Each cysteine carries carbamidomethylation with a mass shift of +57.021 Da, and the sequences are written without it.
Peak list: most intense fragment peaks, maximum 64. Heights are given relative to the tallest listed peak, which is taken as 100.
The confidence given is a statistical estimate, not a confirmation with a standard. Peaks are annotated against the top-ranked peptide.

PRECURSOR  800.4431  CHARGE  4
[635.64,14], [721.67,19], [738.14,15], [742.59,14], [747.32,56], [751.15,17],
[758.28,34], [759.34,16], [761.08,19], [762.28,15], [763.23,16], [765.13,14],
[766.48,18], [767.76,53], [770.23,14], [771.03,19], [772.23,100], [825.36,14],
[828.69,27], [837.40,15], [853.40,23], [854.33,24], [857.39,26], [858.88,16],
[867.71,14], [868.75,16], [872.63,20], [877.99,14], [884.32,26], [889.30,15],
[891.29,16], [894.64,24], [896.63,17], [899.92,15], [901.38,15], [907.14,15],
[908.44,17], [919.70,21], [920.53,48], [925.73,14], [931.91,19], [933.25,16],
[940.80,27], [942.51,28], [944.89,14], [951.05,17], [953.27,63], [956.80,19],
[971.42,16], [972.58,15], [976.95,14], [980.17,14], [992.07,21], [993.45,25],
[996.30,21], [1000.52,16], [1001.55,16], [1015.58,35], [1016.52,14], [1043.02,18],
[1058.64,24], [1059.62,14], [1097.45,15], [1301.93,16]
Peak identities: 758.28 y(7), 1000.52 y(9) +NK, 1097.45 y(10) +P, 837.40 y(15)++, 951.05 y(17)++ +NI, 953.27 y(26)+++, 1015.58 b(28)+++, 759.34 y(7) isotope
Candidate: DVKVAEKVSKLTNIEFKTAPNKFEALAAH
Conf.: 0.99
Molecular formula: C145H236N38O43
Monoisotopic mass: 3197.7448 Da
Mass error: -0.5 ppm
Matched intensity: 15%
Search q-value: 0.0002
Species: Schizosaccharomyces pombe
Precursor neutral mass: 3197.743 Da
Order not shown by the fragments: D1-K3, V4-T12, N13-I14, E15-A19, N21-K22, F23-A28

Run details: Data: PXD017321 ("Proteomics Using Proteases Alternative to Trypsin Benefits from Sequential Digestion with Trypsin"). The sample was prepared from Schizosaccharomyces pombe OY26. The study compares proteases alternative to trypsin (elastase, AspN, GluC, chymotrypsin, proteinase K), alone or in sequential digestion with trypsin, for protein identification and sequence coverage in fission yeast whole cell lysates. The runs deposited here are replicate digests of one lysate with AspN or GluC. Recorded for this sample: strain: oy26; material: whole cell lysate; extract: in-gel digest with AspN. Proteins were proteolysed with Asp-N. Setup: LTQ Orbitrap Elite, CID. Expect fragment mass errors of up to 0.5 m/z.